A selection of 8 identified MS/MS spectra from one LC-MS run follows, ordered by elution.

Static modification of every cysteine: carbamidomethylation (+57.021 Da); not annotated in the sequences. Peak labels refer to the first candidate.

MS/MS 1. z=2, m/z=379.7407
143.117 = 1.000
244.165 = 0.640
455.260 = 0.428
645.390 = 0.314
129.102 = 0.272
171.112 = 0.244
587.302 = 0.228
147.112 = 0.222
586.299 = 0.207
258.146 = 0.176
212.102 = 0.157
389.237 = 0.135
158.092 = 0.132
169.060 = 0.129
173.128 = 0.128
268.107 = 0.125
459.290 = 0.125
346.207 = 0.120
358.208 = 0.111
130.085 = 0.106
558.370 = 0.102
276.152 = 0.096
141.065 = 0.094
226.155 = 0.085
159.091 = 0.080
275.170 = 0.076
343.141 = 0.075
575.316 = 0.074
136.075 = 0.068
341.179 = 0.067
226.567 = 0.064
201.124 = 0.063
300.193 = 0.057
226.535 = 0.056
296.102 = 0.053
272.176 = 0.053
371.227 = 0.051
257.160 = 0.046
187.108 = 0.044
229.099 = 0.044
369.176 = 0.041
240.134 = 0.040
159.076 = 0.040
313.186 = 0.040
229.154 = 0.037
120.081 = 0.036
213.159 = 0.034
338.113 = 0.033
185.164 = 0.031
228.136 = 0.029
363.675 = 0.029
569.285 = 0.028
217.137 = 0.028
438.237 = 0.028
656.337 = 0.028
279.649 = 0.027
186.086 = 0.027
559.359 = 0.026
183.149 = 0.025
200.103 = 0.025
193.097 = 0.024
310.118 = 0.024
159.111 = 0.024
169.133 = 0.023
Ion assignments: 129.10 [y1-H2O], 130.09 [y1-NH3], 147.11 [y1], 173.13 [a2], 201.12 [b2], 257.16 [y2-H2O], 258.15 [y2-NH3], 275.17 [y2], 300.19 [b3], 313.19 [LAQ internal], 346.21 [y3], 371.23 [p-NH3²⁺], 459.29 [y4], 645.39 [y6]
Possible identities:
  ISVLAQK - almost certain, 99%
Modified residues: none | Molecular formula: C34H63N9O10 | Theoretical neutral mass: 757.4698 Da | Backbone bonds with an ion: 6 of 6

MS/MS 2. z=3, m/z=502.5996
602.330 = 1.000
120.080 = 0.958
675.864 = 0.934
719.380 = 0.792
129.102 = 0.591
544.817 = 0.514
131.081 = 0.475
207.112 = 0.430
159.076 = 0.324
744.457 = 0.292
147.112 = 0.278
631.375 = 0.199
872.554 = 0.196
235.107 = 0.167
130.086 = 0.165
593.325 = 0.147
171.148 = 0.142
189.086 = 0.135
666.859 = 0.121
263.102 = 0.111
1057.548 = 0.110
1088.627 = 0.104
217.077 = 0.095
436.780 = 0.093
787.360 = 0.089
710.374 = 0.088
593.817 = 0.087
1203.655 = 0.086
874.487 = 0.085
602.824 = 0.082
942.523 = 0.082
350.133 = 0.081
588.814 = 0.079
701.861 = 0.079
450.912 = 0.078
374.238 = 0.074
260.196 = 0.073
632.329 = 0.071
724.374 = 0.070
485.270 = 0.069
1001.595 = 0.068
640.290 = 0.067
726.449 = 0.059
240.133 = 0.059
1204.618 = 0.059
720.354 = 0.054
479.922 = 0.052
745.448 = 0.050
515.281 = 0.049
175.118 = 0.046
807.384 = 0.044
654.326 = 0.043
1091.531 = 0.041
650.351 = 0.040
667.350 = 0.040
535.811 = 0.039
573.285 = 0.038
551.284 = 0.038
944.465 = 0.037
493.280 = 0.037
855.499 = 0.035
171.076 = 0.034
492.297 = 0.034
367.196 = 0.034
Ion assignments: 129.10 [y1-H2O], 130.09 [y1-NH3], 147.11 [y1], 171.15 [a2], 551.28 [y5], 650.35 [y6], 654.33 [y12²⁺]
Possible identities:
  VVDEEGKVVGIM[Oxidation]SK - highly likely, 90%
Modified residues: oxidation on M12 | Molecular formula: C64H112N16O23S | Theoretical neutral mass: 1504.7807 Da | Backbone bonds with an ion: 4 of 13

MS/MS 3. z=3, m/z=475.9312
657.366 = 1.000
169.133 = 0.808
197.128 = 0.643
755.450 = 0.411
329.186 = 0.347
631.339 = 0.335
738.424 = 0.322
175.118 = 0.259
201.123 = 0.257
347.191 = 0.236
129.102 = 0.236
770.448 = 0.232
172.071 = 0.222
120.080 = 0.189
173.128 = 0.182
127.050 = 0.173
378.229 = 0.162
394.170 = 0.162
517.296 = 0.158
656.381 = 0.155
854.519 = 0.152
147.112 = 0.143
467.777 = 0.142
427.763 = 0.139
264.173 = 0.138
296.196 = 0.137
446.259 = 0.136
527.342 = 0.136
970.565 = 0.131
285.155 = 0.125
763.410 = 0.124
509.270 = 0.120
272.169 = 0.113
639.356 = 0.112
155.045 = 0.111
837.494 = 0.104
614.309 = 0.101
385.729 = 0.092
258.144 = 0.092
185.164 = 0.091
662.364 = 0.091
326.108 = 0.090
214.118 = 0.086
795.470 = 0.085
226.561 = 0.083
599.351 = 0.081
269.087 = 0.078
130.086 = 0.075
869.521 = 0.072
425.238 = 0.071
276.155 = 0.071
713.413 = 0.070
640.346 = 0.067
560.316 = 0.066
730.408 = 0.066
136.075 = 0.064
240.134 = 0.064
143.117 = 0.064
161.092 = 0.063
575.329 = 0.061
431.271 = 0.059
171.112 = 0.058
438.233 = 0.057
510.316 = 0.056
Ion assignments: 155.05 [b2-NH3], 172.07 [b2], 175.12 [y1], 269.09 [b3-NH3], 285.16 [NGI internal], 326.11 [b4-NH3], 329.19 [y5²⁺], 385.73 [y6²⁺], 431.27 [y3], 560.32 [y4], 639.36 [y5-H2O], 657.37 [y5], 770.45 [y6], 869.52 [y7], 970.57 [y8]
Possible identities:
  GNNGITVIPEQKR - almost certain, 99%
Modified residues: none | Molecular formula: C60H104N20O20 | Theoretical neutral mass: 1424.7736 Da | Backbone bonds with an ion: 8 of 12

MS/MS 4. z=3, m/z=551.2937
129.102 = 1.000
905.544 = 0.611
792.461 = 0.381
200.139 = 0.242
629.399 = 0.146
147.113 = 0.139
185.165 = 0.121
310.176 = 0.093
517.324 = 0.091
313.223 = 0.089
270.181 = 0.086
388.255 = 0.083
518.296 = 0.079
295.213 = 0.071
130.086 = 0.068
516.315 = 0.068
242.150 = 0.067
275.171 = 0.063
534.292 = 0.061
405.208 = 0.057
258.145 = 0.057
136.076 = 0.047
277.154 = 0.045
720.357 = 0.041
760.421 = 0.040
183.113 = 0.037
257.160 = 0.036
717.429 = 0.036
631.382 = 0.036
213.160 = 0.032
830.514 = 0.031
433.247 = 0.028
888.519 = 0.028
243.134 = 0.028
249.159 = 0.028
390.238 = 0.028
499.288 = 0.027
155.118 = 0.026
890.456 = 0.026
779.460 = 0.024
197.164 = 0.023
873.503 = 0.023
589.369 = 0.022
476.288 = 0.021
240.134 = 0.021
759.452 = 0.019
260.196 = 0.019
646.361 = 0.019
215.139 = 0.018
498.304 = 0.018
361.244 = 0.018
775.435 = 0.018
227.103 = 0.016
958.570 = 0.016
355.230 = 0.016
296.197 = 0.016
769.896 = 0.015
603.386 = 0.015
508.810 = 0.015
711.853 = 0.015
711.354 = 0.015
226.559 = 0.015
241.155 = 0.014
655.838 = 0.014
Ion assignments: 129.10 [y1-H2O], 130.09 [y1-NH3], 147.11 [y1], 185.17 [a2], 213.16 [b2], 260.20 [y2], 361.24 [y3], 655.84 [y12²⁺], 711.35 [y13-H2O²⁺], 711.85 [y13-NH3²⁺], 720.36 [y13²⁺], 760.42 [y7], 769.90 [y14²⁺], 873.50 [y8]
Possible identities:
  IVEGNEHIGNEVTIK - highly likely, 90%
Modified residues: none | Molecular formula: C71H118N20O25 | Theoretical neutral mass: 1650.8577 Da | Backbone bonds with an ion: 8 of 14

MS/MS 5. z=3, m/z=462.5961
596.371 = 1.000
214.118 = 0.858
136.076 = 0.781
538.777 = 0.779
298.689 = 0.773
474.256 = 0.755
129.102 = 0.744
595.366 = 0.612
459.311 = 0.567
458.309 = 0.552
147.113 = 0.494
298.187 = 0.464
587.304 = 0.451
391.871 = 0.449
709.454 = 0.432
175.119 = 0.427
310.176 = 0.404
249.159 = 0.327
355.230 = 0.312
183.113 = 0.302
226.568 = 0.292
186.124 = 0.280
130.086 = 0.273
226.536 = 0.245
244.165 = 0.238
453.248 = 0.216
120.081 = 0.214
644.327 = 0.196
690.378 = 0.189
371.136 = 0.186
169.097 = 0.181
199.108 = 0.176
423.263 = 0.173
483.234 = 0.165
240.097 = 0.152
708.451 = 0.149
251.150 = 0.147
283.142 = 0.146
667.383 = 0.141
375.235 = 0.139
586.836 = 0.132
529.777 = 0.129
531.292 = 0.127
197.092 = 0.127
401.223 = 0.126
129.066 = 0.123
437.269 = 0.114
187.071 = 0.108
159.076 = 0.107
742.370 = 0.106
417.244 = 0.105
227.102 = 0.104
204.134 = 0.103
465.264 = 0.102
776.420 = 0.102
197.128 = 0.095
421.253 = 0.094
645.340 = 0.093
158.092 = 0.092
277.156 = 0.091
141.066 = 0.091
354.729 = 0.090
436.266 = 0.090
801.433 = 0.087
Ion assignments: 120.08 [F immonium], 129.10 [y1-H2O], 130.09 [y1-NH3], 147.11 [y1], 186.12 [a2], 197.09 [b2-NH3], 214.12 [b2], 244.17 [y2], 586.84 [y11²⁺], 690.38 [y6]
Possible identities:
  VNPSGKLPTTFPK - highly likely, 90%
Modified residues: none | Molecular formula: C64H104N16O18 | Theoretical neutral mass: 1384.7715 Da | Backbone bonds with an ion: 4 of 12

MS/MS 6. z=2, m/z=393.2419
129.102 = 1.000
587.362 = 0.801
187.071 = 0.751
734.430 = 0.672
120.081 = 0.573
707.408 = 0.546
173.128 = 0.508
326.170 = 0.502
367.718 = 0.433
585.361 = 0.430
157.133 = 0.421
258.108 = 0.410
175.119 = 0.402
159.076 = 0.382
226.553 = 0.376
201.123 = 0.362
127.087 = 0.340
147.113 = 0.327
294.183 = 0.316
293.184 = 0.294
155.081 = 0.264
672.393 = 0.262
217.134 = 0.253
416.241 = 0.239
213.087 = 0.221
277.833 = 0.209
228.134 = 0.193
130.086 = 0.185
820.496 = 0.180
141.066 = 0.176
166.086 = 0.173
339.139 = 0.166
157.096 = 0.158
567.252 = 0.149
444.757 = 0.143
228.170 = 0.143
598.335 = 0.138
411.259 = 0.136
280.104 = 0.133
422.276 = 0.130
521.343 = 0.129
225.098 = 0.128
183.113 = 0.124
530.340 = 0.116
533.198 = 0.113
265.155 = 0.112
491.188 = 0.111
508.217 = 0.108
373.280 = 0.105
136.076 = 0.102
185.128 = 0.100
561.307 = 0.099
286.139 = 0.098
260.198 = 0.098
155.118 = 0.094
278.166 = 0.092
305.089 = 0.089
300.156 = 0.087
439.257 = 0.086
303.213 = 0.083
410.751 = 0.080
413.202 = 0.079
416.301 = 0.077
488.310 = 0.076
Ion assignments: 129.10 [y1-H2O], 130.09 [y1-NH3], 147.11 [y1], 173.13 [a2], 183.11 [b2-H2O], 201.12 [b2], 260.20 [y2], 293.18 [y5²⁺], 373.28 [y3], 413.20 [b4], 488.31 [y4], 585.36 [y5], 672.39 [y6]
Possible identities:
  LSPDLIK - almost certain, 99%
Modified residues: none | Molecular formula: C36H64N8O11 | Theoretical neutral mass: 784.4695 Da | Backbone bonds with an ion: 6 of 6
Apparently also in the isolation window: VGEALGEVKFK, charge 3, m/z 392.89; its peaks: 157.10 [b2], 286.14 [b3], 294.18 [y2], 422.28 [y3], 521.34 [y4], 707.41 [y6], 820.50 [y7]

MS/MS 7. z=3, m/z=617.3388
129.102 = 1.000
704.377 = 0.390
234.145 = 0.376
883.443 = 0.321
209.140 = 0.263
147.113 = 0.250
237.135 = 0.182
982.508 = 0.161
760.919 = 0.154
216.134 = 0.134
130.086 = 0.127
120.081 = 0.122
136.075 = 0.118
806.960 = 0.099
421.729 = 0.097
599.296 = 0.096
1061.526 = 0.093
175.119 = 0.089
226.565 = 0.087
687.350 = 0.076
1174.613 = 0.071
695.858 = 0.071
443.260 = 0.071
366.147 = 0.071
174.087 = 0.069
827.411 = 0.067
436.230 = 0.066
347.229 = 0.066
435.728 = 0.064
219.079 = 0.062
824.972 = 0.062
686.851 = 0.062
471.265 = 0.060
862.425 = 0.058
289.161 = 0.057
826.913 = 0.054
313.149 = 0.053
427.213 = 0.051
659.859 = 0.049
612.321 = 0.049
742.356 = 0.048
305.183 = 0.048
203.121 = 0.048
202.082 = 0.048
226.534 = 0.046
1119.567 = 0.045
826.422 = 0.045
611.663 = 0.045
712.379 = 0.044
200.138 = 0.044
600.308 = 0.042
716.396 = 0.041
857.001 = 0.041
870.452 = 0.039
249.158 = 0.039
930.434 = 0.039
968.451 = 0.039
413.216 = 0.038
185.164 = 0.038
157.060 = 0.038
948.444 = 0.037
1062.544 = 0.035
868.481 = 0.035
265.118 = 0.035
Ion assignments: 129.10 [y1-H2O], 130.09 [y1-NH3], 136.08 [Y immonium], 147.11 [y1], 174.09 [a2], 202.08 [b2], 216.13 [y2-H2O], 234.15 [y2], 313.15 [b3-NH3], 347.23 [y3], 421.73 [b7-NH3²⁺], 443.26 [b4], 611.66 [p-NH3³⁺], 686.85 [b12-H2O²⁺], 687.35 [b12-H2O²⁺ 13C], 695.86 [b12²⁺], 704.38 [y12²⁺], 760.92 [y13²⁺], 824.97 [y14²⁺], 868.48 [y15²⁺]
Possible identities:
  NSKLPYREDVSTIISK - almost certain, 99%
Modified residues: none | Molecular formula: C81H136N22O27 | Theoretical neutral mass: 1848.9945 Da | Backbone bonds with an ion: 8 of 15

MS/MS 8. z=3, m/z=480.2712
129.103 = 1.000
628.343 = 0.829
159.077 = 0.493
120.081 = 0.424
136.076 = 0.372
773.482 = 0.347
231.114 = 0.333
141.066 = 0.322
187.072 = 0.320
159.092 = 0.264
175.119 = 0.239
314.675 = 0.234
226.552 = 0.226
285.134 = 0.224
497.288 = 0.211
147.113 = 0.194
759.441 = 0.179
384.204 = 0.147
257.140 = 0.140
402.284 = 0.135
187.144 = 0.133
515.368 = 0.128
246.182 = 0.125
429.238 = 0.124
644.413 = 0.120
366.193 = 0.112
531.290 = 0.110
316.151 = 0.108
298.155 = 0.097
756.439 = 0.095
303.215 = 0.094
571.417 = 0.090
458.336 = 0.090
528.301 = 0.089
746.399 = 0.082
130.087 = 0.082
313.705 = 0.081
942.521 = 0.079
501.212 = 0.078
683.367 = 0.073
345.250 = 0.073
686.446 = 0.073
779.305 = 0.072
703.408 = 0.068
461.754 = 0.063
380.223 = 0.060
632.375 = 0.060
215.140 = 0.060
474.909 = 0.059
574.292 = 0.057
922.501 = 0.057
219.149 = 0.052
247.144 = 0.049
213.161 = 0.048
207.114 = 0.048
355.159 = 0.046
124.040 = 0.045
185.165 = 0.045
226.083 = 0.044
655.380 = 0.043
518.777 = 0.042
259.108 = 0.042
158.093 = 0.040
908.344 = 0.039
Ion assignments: 120.08 [F immonium], 158.09 [y1-NH3], 159.09 [W immonium], 175.12 [y1], 257.14 [a2], 285.13 [b2], 314.68 [y5²⁺], 355.16 [PEQ internal], 366.19 [b3-H2O], 384.20 [b3], 497.29 [b4], 528.30 [y8²⁺], 531.29 [y4], 628.34 [y5], 683.37 [b5], 756.44 [y6], 942.52 [y7]
Possible identities:
  HFVLWKPEQVR - almost certain, 99%
Modified residues: none | Molecular formula: C69H103N19O15 | Theoretical neutral mass: 1437.7881 Da | Backbone bonds with an ion: 7 of 10
Apparently also in the isolation window: QFENYDELVKR, charge 3, m/z 480.91; its peaks: 303.22 [y2], 402.28 [y3], 515.37 [y4], 644.41 [y5], 759.44 [y6], 922.50 [y7]

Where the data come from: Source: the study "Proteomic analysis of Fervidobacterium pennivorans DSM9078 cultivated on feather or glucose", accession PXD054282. The sample analysed here came from Fervidobacterium pennivorans DSM 9078. Recorded for this sample: strain: DSM 9078; genome: CP003260. Protease for the digest: trypsin. Recorded on Orbitrap Exploris 480.